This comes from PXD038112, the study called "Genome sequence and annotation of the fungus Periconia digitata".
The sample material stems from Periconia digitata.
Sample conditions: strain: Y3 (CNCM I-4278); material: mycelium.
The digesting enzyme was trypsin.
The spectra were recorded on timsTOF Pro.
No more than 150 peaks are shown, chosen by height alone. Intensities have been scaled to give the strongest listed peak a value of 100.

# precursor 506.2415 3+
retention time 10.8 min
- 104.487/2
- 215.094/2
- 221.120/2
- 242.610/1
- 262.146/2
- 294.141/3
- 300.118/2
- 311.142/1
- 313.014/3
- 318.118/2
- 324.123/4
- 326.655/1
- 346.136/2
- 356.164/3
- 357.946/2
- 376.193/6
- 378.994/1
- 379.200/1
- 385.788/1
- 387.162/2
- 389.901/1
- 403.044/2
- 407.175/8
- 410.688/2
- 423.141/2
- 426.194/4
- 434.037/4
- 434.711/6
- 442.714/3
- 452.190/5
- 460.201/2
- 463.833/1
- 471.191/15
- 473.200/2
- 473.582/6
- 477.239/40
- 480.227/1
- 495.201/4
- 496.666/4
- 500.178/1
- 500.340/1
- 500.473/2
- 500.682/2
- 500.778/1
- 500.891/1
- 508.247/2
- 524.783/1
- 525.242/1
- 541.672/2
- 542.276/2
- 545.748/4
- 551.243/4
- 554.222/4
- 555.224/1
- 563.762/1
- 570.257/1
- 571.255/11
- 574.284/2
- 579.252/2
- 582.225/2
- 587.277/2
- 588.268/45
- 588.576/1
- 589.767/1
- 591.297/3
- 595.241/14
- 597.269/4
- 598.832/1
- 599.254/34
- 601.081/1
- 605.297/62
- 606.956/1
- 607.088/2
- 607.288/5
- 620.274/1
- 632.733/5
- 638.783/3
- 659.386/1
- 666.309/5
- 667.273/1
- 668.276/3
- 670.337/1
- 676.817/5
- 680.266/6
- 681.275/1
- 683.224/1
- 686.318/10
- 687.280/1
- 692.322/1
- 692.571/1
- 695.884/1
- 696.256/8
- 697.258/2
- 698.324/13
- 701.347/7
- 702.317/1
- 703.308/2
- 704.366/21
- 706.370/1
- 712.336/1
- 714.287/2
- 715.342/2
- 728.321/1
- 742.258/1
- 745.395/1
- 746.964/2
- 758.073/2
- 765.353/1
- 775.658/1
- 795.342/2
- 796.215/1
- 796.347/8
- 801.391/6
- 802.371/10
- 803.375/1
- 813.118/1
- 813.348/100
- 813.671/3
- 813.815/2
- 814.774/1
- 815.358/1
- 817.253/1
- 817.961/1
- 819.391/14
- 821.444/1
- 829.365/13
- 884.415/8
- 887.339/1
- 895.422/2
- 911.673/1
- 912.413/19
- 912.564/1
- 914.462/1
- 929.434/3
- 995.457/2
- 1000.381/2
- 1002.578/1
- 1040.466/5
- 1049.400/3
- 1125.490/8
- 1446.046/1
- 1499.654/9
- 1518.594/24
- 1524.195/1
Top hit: FAHDQVDVQTNSR - confident
Elemental formula: C63H97N21O23
Calculated mass: 1515.7066 Da
Precursor mass error: -2.6 ppm
Matched intensity: 61%
Cleavages seen: 9 of 12
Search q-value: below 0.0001
Species: Periconia digitata
Peak labels: 813.348 b7, 605.297 y5, 588.268 y5-NH3, 477.239 y4, 599.254 b5, 704.366 y6, 912.413 b8, 471.191 b4, 819.391 y7, 698.324 b6, 571.255 b10²⁺, 802.371 y7-NH3, 407.175 b7²⁺, 884.415 a8, 801.391 y7-H2O, 376.193 y3, 676.817 y12-NH3²⁺, 1040.466 b9, 452.190 internal-AHDQ, 356.164 b3, 294.141 y5-H2O²⁺, 582.225 b5-NH3, 587.277 y5-H2O, 262.146 y2, 795.342 b7-H2O, 803.375 y7-NH3 M+1